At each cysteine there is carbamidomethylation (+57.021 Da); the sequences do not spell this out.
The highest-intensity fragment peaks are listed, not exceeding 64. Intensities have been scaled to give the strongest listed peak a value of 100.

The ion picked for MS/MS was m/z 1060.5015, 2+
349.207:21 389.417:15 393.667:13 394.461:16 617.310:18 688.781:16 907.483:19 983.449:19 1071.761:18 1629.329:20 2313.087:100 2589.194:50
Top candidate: WPFSVKTCGFEREM[+15.9949]TTK (prob. 0.60); else other (prob. 0.40)
Identified fragments:
349.207  y3
617.310  b5

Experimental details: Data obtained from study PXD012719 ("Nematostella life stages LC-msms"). The sample comes from Nematostella vectensis. Proteins were proteolysed with trypsin. Data acquired on Q Exactive. Where isotope peaks gave a fragment's charge, it was converted to its singly charged m/z.